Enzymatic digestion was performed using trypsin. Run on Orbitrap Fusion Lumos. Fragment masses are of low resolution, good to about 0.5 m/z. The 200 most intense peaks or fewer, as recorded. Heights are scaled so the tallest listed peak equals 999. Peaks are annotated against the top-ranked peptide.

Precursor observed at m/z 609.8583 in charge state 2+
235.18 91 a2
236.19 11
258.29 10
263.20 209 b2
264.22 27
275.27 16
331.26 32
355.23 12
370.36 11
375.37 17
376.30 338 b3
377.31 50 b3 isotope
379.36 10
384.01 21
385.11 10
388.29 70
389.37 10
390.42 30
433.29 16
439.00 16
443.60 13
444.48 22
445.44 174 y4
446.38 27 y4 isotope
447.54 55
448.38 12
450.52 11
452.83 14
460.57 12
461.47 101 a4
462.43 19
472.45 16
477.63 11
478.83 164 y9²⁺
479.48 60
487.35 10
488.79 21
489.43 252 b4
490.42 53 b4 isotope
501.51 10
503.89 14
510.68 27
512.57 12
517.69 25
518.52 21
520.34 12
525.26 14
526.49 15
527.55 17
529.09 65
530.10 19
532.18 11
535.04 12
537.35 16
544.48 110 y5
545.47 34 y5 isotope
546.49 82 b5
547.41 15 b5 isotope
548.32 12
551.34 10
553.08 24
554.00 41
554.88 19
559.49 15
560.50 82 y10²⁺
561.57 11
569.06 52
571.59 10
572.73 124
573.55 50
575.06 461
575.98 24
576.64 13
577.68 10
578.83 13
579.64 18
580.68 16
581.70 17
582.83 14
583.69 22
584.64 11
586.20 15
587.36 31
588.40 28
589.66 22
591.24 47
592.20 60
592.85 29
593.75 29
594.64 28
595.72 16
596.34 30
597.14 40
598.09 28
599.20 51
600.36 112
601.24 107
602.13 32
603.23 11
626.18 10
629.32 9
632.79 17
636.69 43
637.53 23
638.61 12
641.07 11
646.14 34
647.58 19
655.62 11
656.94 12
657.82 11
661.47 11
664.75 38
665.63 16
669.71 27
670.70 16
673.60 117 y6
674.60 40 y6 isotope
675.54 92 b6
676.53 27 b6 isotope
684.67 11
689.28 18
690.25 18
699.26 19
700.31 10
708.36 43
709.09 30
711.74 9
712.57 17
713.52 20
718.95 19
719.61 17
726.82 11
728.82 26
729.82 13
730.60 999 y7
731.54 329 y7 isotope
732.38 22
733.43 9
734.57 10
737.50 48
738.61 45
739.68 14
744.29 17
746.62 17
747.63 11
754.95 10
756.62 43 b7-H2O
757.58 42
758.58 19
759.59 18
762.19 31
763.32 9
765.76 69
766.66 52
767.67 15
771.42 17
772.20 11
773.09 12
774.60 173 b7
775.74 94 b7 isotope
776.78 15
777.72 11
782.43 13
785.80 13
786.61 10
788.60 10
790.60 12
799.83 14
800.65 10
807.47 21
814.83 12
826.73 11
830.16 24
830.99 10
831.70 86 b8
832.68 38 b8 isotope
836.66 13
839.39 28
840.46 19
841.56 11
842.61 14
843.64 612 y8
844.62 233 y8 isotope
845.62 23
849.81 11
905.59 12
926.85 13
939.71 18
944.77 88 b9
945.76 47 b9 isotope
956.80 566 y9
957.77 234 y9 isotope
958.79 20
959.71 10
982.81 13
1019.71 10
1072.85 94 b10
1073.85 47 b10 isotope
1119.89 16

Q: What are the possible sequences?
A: VYILGEVGIQK 99%

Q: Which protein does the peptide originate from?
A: phosphoglycolate phosphatase (SELMODRAFT_272252, D8T988), residues 166 to 176; number of other genes with the same peptide: 1.